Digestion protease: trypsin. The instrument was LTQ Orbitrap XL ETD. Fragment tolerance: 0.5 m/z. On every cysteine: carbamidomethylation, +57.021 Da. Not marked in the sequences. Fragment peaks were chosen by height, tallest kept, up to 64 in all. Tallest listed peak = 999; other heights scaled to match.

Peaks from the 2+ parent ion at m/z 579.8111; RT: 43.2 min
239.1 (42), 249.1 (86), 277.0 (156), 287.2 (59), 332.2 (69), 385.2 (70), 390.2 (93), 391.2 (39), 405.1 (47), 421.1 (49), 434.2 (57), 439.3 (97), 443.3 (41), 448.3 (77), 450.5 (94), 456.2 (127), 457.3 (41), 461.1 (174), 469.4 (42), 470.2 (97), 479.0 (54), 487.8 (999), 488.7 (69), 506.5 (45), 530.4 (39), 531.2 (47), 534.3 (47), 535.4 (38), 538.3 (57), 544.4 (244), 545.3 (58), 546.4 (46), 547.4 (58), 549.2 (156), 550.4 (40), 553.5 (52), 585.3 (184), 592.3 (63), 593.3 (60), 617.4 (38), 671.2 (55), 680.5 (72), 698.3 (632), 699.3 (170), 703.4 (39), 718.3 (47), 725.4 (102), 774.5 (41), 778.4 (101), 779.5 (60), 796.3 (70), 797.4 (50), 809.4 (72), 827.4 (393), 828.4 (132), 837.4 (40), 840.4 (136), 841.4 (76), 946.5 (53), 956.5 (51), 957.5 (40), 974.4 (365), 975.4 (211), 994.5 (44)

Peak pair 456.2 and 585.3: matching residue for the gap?
The peaks are 129.1 apart, matching glutamate (E) with residue mass 129.0.

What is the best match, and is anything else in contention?
ALFELEATHK
How sure: near certain, 99%

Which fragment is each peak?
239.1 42 ?
249.1 86 ?
277.0 156 ?
287.2 59 ?
332.2 69 b3
385.2 70 y3
390.2 93 ?
391.2 39 ?
405.1 47 ?
421.1 49 ?
434.2 57 ?
439.3 97 ?
443.3 41 ?
448.3 77 ?
450.5 94 ?
456.2 127 y4
457.3 41 y4 M+1
461.1 174 b4
469.4 42 ?
470.2 97 ?
479.0 54 ?
487.8 999 y8 2+
488.7 69 ?
506.5 45 ?
530.4 39 ?
531.2 47 ?
534.3 47 ?
535.4 38 ?
538.3 57 ?
544.4 244 y9 2+
545.3 58 ?
546.4 46 ?
547.4 58 ?
549.2 156 ?
550.4 40 ?
553.5 52 ?
585.3 184 y5
592.3 63 ?
593.3 60 ?
617.4 38 ?
671.2 55 ?
680.5 72 ?
698.3 632 y6
699.3 170 y6 M+1
703.4 39 b6
718.3 47 ?
725.4 102 ?
774.5 41 b7
778.4 101 ?
779.5 60 ?
796.3 70 ?
797.4 50 ?
809.4 72 y7-H2O
827.4 393 y7
828.4 132 y7 M+1
837.4 40 ?
840.4 136 ?
841.4 76 ?
946.5 53 ?
956.5 51 y8-H2O
957.5 40 y8-H2O M+1
974.4 365 y8
975.4 211 y8 M+1
994.5 44 b9-H2O

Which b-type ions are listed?
b3, b4, b6 and b7.